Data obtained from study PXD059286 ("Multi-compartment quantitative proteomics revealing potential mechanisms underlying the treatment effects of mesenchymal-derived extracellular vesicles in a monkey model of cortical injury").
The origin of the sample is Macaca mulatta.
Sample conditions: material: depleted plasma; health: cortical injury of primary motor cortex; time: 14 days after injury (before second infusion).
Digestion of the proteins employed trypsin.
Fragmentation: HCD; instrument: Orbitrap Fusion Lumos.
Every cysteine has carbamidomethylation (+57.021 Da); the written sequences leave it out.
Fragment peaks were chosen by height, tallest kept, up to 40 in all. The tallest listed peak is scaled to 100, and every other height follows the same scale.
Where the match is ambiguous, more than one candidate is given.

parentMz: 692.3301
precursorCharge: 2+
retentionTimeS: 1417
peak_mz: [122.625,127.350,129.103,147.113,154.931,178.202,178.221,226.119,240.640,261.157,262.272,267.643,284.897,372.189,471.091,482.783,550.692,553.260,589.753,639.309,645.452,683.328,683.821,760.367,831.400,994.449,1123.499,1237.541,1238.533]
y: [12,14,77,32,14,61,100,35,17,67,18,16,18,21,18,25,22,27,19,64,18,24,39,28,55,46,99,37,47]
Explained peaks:
ion	m/z
b11	1123.499
y1-H2O	129.103
y2	261.157
b9	831.400
b10	994.449
precursor-NH3²⁺	683.821
b12	1237.541
y1	147.113
b8	760.367
y4	553.260
precursor-H2O²⁺	683.328
y3-H2O	372.189
Proposed peptide: SGGSDRSIAYENK (confidence 0.90)
Calculated monoisotopic mass: 1382.6426 Da; Error: +2.2 ppm; Cleavages seen: 5 of 12; Stretches of unproven order: S1-I8